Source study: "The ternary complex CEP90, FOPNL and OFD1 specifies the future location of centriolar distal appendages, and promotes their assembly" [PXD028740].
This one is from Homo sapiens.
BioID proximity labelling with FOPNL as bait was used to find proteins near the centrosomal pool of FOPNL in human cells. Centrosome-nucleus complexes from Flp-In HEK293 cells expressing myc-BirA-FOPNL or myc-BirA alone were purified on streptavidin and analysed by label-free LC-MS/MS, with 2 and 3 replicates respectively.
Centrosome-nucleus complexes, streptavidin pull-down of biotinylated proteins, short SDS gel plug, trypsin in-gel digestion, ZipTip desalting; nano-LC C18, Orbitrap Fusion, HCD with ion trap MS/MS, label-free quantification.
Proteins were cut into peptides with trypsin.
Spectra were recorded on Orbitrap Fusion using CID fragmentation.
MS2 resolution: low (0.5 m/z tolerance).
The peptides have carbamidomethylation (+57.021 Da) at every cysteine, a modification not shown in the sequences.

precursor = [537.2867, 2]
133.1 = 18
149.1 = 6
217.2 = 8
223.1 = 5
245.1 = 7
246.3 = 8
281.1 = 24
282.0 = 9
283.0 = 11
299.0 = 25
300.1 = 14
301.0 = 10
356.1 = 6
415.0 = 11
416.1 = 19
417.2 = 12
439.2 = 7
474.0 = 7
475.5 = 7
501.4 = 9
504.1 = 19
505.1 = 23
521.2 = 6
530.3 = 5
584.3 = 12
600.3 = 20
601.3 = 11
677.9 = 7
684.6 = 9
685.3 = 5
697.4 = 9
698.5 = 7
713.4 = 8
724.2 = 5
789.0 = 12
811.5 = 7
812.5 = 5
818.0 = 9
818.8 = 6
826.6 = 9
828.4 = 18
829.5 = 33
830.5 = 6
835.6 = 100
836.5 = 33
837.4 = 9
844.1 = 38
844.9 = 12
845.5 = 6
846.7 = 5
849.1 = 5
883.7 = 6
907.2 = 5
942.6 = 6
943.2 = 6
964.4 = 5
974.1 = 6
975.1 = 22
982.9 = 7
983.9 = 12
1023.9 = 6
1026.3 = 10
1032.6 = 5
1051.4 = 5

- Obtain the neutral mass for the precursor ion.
  Mass (neutral) 1072.559 Da, computed as (m/z − 1.00728) × 2.

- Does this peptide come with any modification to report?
  Nope.

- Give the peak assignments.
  {"133.1": "y1 +N", "246.3": "y2 +I", "829.5": "y8", "942.6": "y9 +I", "245.1": "b2 +MI", "501.4": "b5 +AGQ", "600.3": "b6 +V", "713.4": "b7 +L", "828.4": "b8 +D", "217.2": "a2", "830.5": "y8 isotope"}

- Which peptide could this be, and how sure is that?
  MIAGQVLDIN (very high, 99%)

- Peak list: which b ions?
  b2, b5, b6, b7 and b8.

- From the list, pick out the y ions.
  y1, y2, y8 and y9.